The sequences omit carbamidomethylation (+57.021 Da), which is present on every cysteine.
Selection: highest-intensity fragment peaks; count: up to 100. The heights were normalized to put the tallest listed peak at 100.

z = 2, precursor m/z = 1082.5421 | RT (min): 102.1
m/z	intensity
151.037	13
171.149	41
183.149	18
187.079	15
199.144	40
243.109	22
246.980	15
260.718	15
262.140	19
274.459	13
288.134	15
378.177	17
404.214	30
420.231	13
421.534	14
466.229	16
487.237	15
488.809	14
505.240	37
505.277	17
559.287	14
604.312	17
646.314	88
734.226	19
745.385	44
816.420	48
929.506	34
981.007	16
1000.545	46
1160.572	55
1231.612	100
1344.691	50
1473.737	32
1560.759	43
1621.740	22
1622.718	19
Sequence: VVYGGGASEIACALAVNQAADK
Estimated confidence: almost certain, 99%
Modified residues: only the fixed ones | Mass error: +3.1 ppm | Bonds covered: 13 of 21 | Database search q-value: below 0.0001 | Order not shown by the fragments: Y3-A7, N17-Q18, D21-K22
Peak assignments: y12 1231.612, y6 646.314, y11 1160.572, y13 1344.691, y8 816.420, y10 1000.545, y7 745.385, y15 1560.759, a2 171.149, b2 199.144, y9 929.506, y14 1473.737, y4 404.214, internal NQ 243.109, y2 262.140, b7 604.312

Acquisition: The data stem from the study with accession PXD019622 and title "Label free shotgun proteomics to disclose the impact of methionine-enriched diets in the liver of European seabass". The sample was taken from Dicentrarchus labrax. The sample: material: liver; time: 85 days of feeding. The peptides come from proteins digested with trypsin. Instrument for these spectra: Q Exactive.